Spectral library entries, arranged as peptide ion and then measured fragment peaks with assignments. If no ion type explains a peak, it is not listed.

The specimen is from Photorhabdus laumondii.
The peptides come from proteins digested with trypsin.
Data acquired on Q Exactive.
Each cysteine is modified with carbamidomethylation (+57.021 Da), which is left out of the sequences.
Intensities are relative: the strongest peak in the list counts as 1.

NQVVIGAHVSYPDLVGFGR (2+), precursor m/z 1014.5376
175.119 0.083 y1 / 226.082 0.119 b2-NH3 / 228.135 0.036 QV internal / 232.141 0.063 y2 / 237.134 0.037 HV internal /
243.109 0.919 b2 / 266.125 0.048 GAH internal / 314.181 0.044 a3 / 325.150 0.088 b3-NH3 / 327.203 0.101 QVV internal /
342.177 1.000 b3 / 361.187 0.070 VGFG internal / 365.193 0.033 GAHV internal / 369.250 0.085 VVIG internal / 379.208 0.061 y3 /
413.253 0.039 a4 / 424.218 0.082 b4-NH3 / 436.231 0.168 y4 / 440.287 0.159 QVVI internal / 441.245 0.530 b4 /
535.302 0.058 y5 / 554.327 0.079 b5 / 594.326 0.040 b6-NH3 / 611.351 0.054 b6 / 648.383 0.429 y6 /
665.364 0.059 b7-NH3 / 673.847 0.105 y12++ / 682.389 0.103 b7 / 737.875 0.088 y14++ / 738.376 0.094 y14++ M+1 /
791.453 0.081 a8 / 794.418 0.165 y15++ / 819.448 0.277 b8 / 843.953 0.170 y16++ / 860.462 0.421 y8 /
890.524 0.054 a9 / 893.487 0.129 y17++ / 918.517 0.226 b9 / 1005.542 0.155 b10 / 1006.026 0.185 parent-NH3++ /
1023.527 0.158 y9 / 1110.559 0.654 y10 / 1150.600 0.078 b11-H2O / 1168.609 0.078 b11 / 1209.627 0.370 y11 /
1346.687 0.468 y12 / 1380.695 0.081 b13 / 1417.722 0.169 y13 / 1474.745 0.743 y14 / 1587.830 0.410 y15 /
1592.843 0.035 b15 / 1686.903 0.220 y16 / 1785.967 0.048 y17
Match probability: 99%

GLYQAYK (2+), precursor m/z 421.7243
84.045 0.012 immonium Q-NH3 / 84.082 0.040 immonium K-NH3 / 86.097 0.427 immonium L/I / 101.072 0.016 immonium Q / 129.103 0.085 y1-H2O /
130.087 0.054 y1-NH3 / 136.076 0.447 immonium Y / 143.118 1.000 a2 / 147.113 0.146 y1 / 171.113 0.151 b2 /
200.103 0.016 QA internal / 292.130 0.137 YQ internal / 292.165 0.016 y2-H2O / 310.177 0.115 y2 / 328.160 0.017 y5-NH3++ /
336.672 0.045 y5++ / 363.167 0.148 YQA internal / 381.214 0.173 y3 / 491.261 0.036 y4-H2O / 492.246 0.077 y4-NH3 /
509.273 0.080 y4 / 526.232 0.015 YQAY internal / 672.336 0.293 y5
Match probability: 99%

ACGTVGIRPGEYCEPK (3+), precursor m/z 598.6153
129.103 0.104 y1-H2O / 130.086 0.019 y1-NH3 / 133.043 0.071 immonium C(cam) / 136.075 0.017 immonium Y / 141.066 0.036 GT-H2O internal /
147.113 0.070 y1 / 159.077 0.013 GT internal / 204.080 0.178 a2 / 218.060 0.050 CG internal / 226.155 0.095 y2-H2O /
232.075 0.265 b2 / 244.166 0.586 y2 / 289.096 0.039 b3 / 301.097 0.040 CGT-H2O internal / 319.108 0.061 CGT internal /
327.214 0.015 GIR internal / 355.198 0.059 y3-H2O / 372.133 0.039 b4-H2O / 390.144 0.019 b4 / 533.238 0.021 y4 /
568.264 0.038 y9++ / 574.938 0.018 y15+++ / 624.809 0.034 y10++ / 653.317 0.482 y11++ / 694.342 0.021 y12-NH3++ /
696.302 0.038 y5 / 702.851 0.282 y12++ / 744.371 0.017 y13-H2O++ / 753.375 0.186 y13++ / 772.882 0.138 y14-H2O++ /
781.886 1.000 y14++ / 852.899 0.020 y15-H2O++ / 861.901 0.076 y15++ / 979.419 0.075 y8 / 1305.630 0.017 y11
Match probability: 99%

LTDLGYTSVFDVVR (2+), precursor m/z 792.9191
120.081 0.031 immonium F / 136.076 0.105 immonium Y / 143.118 0.052 LG-CO internal / 171.113 0.039 LG internal / 175.119 0.132 y1 /
187.144 0.177 a2 / 193.098 0.017 GY-CO internal / 197.129 0.116 b2-H2O / 201.124 0.229 DL-CO internal / 215.139 0.174 b2 /
217.082 0.047 TD internal / 221.092 0.024 GY internal / 229.118 0.061 DL internal / 265.119 0.029 YT internal / 274.187 0.046 y2 /
286.140 0.107 DLG internal / 302.171 0.017 a3 / 312.156 0.373 b3-H2O / 322.141 0.022 GYT internal / 330.166 0.602 b3 /
334.177 0.049 LGY internal / 373.256 0.159 y3 / 387.188 0.088 TDLG internal / 415.256 0.117 a4 / 435.224 0.020 LGYT internal /
443.250 0.029 b4 / 449.204 0.034 DLGY internal / 472.278 0.033 a5 / 482.263 0.031 b5-H2O / 488.283 0.067 y4 /
500.273 0.058 b5 / 562.789 0.020 y10-H2O++ / 619.328 0.023 y11-H2O++ / 635.351 0.220 y5 / 645.325 0.033 b6-H2O /
663.335 0.032 b6 / 734.421 0.118 y6 / 783.911 0.017 parent-H2O++ / 784.416 0.019 parent-H2O++ M+1 / 821.454 0.377 y7 /
904.488 0.022 y8-H2O / 922.500 0.740 y8 / 1067.561 0.026 y9-H2O / 1068.558 0.026 y9-H2O M+1 / 1085.565 0.377 y9 /
1124.577 0.062 y10-H2O / 1142.586 1.000 y10 / 1255.674 0.154 y11 / 1352.685 0.017 y12-H2O / 1370.696 0.218 y12 /
1471.754 0.040 y13
Match probability: 99%